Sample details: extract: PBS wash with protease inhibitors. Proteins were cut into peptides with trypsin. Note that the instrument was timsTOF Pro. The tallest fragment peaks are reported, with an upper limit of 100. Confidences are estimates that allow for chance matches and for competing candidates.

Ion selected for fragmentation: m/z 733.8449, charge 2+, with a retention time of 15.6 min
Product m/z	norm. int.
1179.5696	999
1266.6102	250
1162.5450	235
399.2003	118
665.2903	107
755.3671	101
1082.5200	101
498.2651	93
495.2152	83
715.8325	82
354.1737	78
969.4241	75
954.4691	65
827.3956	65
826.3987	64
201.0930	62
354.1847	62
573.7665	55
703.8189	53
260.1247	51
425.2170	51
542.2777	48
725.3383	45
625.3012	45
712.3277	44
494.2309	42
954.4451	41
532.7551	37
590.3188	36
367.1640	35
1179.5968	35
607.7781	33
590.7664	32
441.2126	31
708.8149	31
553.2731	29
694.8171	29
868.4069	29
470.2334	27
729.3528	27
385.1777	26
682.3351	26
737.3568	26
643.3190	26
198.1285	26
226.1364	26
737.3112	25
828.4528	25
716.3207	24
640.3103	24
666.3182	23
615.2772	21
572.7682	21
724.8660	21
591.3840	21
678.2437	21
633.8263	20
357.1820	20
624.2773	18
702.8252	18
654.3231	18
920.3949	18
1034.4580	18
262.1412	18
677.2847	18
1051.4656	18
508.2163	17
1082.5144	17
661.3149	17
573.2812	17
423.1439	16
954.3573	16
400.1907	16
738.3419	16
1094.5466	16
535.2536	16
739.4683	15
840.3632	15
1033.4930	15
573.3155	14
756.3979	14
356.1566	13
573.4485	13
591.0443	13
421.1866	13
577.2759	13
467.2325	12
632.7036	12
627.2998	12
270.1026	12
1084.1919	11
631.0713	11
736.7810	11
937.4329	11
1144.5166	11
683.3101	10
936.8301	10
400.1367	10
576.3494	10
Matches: {"[+27.9949]-TASPQQAQEVHDK": "high, 85%", "something else": "very low, 15%"}
Theoretical neutral mass: 1465.6797 Da
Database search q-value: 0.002
Order not shown by the fragments: T1-A2, D12-K13
Interpreted peaks: 262.1412 y2; 399.2003 y3; 498.2651 y4; 627.2998 y5; 755.3671 y6; 826.3987 y7; 954.4691 y8; 1082.5200 y9; 1179.5696 y10; 1266.6102 y11; 385.1777 b4; 712.3277 b7; 969.4241 b9; 737.3568 y6-H2O; 738.3419 y6-NH3; 937.4329 y8-NH3; 532.7551 y9-H2O 2+; 1162.5450 y10-NH3; 625.3012 y11-NH3 2+; 367.1640 b4-H2O; 495.2152 b5-H2O; 1051.4656 b10-NH3; 260.1247 a3; 725.3383 parent-NH3 2+; 354.1737 internal PQQ; 425.2170 internal PQQA; 553.2731 internal PQQAQ; 827.3956 y7 iso1